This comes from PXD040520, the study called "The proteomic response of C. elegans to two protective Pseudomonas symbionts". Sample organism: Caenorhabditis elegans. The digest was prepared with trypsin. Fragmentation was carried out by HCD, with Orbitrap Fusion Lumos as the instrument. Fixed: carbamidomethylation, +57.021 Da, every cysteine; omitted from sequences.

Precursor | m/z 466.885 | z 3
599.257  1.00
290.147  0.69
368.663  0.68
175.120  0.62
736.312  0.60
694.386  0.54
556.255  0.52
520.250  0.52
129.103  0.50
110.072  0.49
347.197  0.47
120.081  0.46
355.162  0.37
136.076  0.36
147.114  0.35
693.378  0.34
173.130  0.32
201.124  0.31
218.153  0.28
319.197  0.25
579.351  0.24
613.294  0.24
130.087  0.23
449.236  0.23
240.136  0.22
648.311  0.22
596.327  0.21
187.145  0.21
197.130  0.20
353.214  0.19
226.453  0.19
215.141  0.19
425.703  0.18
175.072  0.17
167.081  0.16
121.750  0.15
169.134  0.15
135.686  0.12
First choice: SSLFDIHGHDDR 0.99
Elemental formula: C59H87N19O21
Theoretical neutral mass: 1397.6324 Da
Share of listed intensity explained: 40%
Cleavages seen: 6 of 11
Measured neutral mass: 1397.633 Da
Residues whose order the peaks leave open: F4-I6, G8-D10
Fragment assignments: y1 = 175.12; y2 = 290.15; y5 = 599.26; y6 = 736.31; y6²⁺ = 368.66; y9²⁺ = 556.26; b2 = 175.07; H immonium = 110.07; F immonium = 120.08